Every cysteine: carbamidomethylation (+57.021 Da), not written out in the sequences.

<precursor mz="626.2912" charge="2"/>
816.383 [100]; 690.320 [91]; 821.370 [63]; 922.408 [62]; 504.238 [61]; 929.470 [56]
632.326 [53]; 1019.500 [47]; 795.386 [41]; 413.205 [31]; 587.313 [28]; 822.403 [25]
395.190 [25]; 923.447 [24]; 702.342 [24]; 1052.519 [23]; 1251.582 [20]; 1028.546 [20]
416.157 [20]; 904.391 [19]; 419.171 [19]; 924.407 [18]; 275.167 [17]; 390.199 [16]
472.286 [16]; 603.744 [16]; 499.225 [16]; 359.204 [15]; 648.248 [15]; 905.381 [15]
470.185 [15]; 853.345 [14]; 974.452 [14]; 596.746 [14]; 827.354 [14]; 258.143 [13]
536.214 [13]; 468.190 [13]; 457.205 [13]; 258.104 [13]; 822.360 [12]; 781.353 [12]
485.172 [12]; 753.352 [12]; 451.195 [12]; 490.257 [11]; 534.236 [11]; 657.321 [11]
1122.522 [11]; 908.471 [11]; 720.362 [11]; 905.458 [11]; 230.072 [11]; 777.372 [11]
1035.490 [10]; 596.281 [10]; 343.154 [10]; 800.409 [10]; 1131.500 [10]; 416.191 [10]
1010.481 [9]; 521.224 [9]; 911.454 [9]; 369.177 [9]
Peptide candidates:
  NDNIYDELQK, probability 90%
Modifications: none | Chemical formula: C53H82N14O21 | Theoretical neutral mass: 1250.5779 Da | Precursor mass error: -8.0 ppm | Intensity explained: 13% | Backbone bonds with an ion: 4 of 9 | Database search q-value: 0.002 | From protein: Bis(5'-adenosyl)-triphosphatase (Fhit, O89106) | Measured neutral mass: 1250.568 Da | Residues whose order the peaks leave open: N1-N3, D6-L8, Q9-K10
Peak annotations:
258.14,y2-NH3
275.17,y2
457.21,b4
632.33,y5
777.37,y6-H2O
795.39,y6
908.47,y7
1251.58,parent

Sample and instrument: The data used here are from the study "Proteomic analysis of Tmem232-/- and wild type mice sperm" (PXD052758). The sample was taken from Mus musculus. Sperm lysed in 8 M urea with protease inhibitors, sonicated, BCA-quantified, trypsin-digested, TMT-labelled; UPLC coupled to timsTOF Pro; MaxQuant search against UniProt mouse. Experimental condition: material: sperm from caudal epididymis; time: 8 weeks old; multiplexed genotypes: Tmem232 knockout and wild type. Proteins were subjected to digestion with trypsin. Run on timsTOF Pro. Multiply charged fragments may be listed at their singly charged m/z, since the data were charge-deconvoluted.